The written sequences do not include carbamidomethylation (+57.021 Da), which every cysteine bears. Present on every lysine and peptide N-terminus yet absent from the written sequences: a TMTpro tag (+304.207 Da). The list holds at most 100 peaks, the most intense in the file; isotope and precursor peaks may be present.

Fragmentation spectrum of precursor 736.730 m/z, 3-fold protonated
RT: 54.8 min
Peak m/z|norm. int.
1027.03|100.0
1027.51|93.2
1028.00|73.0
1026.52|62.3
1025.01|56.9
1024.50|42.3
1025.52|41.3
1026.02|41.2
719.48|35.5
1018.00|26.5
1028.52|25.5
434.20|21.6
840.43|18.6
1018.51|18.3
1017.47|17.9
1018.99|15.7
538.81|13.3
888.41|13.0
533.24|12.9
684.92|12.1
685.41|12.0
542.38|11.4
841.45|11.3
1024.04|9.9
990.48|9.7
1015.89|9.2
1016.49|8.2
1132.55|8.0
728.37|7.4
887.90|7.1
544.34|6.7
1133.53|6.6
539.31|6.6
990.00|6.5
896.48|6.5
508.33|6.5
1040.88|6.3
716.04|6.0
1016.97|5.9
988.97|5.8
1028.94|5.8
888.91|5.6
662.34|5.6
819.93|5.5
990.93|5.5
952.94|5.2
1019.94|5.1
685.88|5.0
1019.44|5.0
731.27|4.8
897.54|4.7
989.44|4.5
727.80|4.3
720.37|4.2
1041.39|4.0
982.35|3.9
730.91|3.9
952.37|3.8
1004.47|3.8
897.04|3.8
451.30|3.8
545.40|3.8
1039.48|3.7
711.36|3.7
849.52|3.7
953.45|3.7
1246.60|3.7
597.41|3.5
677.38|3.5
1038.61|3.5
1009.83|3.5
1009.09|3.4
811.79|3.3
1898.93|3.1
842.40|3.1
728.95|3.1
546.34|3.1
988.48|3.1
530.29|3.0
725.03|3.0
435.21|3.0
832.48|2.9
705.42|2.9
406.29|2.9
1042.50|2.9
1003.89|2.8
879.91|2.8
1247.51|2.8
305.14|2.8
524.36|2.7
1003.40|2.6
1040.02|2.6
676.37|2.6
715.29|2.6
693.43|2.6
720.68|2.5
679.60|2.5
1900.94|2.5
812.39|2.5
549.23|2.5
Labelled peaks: 849.52 (y4) | 538.81 (y6 2+ +NI) | 684.92 (y8 2+ +YE) | 888.41 (y11 2+ +YNE) | 434.20 (b1 +E) | 597.41 (b2 +Y) | 711.36 (b3 +N) | 840.43 (b4 +E) | 1003.40 (b5 +Y) | 1132.55 (b6 +E) | 1246.60 (b7 +N) | 896.48 (b9 2+ +IK) | 1018.00 (b11 2+ +LE) | 832.48 (y4-NH3) | 693.43 (b3-H2O) | 406.29 (a1) | 435.21 (b1 iso1) | 841.45 (b4 iso1) | 1133.53 (b6 iso1) | 1247.51 (b7 iso1)
Proposed peptide: EYNEYENIKLER
ID confidence: 90%
Molecular formula: C86[13C]14H156N20[15N]4O31
Explained intensity: 15%
Backbone bonds with an ion: 10 of 11
Observed mass: 2207.168 Da

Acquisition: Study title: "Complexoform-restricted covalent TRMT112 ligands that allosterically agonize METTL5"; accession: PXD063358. Sample: Homo sapiens. Proteins were proteolysed with trypsin. Fragmentation type: CID. Fragment m/z values are accurate only to about 0.5.